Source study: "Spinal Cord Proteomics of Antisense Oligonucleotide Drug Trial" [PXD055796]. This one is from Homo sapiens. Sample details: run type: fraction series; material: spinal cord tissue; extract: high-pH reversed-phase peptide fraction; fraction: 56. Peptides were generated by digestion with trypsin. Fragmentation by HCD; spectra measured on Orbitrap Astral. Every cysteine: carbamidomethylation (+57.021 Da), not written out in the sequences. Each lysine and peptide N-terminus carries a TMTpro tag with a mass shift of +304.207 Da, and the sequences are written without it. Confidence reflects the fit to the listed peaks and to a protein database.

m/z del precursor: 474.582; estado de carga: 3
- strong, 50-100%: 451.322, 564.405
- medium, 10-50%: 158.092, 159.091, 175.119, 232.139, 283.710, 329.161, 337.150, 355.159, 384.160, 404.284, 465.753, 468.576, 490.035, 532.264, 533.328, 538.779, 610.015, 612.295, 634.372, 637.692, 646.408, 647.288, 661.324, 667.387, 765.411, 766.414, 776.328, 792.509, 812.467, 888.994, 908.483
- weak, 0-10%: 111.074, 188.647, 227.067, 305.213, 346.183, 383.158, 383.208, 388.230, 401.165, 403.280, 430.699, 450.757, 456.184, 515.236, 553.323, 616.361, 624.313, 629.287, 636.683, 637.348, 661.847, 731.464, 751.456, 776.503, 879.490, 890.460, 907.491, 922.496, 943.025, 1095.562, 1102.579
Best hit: VELEDWNGR [99%]
Mods: only the fixed ones
Molecular formula: C56[13C]7H97N15[15N]2O20
Calculated mass: 1420.7271 Da
Share of listed intensity explained: 31%
Bond coverage: 8 of 8
Protein: Fibrinogen gamma chain (FGG, P02679)
Position in protein: 274-282
Species: Homo sapiens
Observed mass: 1420.724 Da
Peak labels:
- y1-NH3, 158.09
- imm. W, 159.09
- y1, 175.12
- y2, 232.14
- cleaved tag, 305.21
- y3-NH3, 329.16
- y3, 346.18
- b1, 404.28
- parent-H2O+++, 468.58
- y4-NH3, 515.24
- y4, 532.26
- b2, 533.33
- y5-H2O, 629.29
- b3, 646.41
- y5, 647.29
- y6, 776.33